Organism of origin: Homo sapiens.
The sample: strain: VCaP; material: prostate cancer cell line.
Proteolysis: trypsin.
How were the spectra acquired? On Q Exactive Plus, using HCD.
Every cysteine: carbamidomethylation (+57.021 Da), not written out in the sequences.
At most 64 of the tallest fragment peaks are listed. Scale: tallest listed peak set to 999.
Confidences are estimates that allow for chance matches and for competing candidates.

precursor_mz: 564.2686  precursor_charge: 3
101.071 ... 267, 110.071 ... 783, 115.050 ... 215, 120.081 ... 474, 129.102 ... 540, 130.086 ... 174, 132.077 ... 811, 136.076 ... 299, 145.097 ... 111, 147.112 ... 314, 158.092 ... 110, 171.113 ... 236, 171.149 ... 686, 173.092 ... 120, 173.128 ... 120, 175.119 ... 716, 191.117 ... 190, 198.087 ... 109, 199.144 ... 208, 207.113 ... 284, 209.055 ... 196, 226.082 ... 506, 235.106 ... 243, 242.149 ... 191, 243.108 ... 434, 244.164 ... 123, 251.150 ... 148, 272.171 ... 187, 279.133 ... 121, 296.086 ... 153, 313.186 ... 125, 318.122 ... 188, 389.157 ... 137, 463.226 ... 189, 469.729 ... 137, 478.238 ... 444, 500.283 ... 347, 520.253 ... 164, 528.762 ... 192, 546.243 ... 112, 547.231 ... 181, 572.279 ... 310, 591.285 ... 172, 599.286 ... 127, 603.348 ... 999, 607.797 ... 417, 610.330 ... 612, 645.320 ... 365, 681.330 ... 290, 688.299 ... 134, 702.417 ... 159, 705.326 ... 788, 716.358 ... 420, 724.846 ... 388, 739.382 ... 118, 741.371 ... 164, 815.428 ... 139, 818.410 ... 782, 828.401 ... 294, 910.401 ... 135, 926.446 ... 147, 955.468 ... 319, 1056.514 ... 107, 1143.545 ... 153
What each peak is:
- Imm-Q, 101.071
- Imm-H, 110.071
- Imm-F, 120.081
- y1-NH3, 158.092
- y1, 175.119
- int SF-CO, 207.113
- b2-NH3, 226.082
- int SF, 235.106
- b2, 243.108
- int HL, 251.150
- y4, 463.226
- y8-NH3(2+), 469.729
- y8(2+), 478.238
- y9-NH3(2+), 520.253
- y9(2+), 528.762
- y10(2+), 572.279
- y5, 591.285
- y11-NH3(2+), 599.286
- y11(2+), 607.797
- y12(2+), 681.330
- y6-NH3, 688.299
- y6, 705.326
- y13(2+), 724.846
- y7, 818.410
- y8, 955.468
- y9, 1056.514
- y10, 1143.545
Peptide call: NQSFASTHLNQNSSR, 99%
Precursor error: +1.2 ppm | Share of listed intensity explained: 48% | From protein: Kinesin-like protein KIF20A (KIF20A, O95235) | Protein positions: 365-379 | Organism: Homo sapiens | Observed mass: 1689.784 Da